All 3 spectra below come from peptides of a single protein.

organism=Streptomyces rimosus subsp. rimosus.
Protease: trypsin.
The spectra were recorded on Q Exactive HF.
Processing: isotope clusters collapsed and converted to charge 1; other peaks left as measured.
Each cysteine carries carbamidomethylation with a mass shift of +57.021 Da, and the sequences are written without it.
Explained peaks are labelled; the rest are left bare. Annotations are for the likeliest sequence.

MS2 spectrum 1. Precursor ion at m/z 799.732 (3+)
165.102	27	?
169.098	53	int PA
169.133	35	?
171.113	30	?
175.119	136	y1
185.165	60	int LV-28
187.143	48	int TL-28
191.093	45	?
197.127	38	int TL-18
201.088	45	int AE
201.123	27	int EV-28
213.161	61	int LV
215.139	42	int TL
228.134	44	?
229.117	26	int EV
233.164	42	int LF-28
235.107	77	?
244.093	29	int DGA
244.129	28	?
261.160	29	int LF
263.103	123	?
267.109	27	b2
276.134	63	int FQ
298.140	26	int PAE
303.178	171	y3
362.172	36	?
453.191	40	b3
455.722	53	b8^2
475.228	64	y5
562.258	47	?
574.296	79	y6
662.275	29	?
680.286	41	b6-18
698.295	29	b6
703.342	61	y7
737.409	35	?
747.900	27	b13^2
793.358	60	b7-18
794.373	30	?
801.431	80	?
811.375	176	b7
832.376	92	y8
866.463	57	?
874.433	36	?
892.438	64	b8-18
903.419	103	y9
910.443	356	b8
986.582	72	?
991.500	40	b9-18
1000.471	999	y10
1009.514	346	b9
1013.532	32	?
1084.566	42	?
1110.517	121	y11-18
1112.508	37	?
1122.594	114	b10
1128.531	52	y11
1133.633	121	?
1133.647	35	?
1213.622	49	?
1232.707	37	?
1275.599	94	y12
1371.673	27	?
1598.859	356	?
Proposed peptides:
* EHWSGTLVVLFQPAEEVGDGAR (0.99)

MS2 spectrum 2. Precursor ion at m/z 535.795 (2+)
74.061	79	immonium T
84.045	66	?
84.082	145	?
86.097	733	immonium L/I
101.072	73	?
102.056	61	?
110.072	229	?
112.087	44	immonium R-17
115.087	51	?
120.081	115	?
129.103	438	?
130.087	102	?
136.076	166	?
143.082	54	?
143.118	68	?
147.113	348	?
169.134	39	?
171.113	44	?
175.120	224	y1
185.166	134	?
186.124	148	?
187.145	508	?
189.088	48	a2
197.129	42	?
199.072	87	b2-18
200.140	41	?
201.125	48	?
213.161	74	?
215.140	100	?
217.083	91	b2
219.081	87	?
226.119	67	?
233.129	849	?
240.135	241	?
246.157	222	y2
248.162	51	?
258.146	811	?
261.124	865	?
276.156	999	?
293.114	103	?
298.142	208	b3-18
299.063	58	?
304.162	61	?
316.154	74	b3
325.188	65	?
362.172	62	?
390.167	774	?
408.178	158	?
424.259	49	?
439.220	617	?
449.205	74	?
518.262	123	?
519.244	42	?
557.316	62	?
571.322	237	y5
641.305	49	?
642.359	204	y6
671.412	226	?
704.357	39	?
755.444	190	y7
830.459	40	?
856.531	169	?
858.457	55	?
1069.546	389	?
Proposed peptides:
* DTVLAPLDAR (0.99)

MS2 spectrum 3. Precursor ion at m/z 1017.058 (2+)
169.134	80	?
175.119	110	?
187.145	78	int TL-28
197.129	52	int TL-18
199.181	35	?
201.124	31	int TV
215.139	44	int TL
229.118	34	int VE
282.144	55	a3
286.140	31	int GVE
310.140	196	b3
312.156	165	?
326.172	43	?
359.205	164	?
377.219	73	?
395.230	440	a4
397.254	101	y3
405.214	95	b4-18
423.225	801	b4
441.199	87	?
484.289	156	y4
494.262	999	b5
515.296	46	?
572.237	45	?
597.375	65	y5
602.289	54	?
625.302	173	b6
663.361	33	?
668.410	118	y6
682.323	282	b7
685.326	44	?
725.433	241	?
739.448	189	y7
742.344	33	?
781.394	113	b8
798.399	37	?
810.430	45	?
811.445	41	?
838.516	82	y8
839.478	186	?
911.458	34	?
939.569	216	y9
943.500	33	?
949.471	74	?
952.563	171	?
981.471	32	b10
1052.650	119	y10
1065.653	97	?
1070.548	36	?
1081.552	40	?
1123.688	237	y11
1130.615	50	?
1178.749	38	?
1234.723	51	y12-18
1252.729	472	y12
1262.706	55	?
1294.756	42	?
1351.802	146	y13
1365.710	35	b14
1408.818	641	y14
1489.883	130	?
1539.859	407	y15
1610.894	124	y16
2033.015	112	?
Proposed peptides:
* (-17.03)-QPTLAMGVEALTVAALSHLK (0.99)

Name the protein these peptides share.
Hydrolase YxeP (yxeP3, A0ABY3Z4G2).

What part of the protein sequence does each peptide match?
DTVLAPLDAR (7-16), EHWSGTLVVLFQPAEEVGDGAR (127-148), QPTLAMGVEALTVAALSHLK (395-414).

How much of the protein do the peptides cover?
52 out of 417 residues (12%).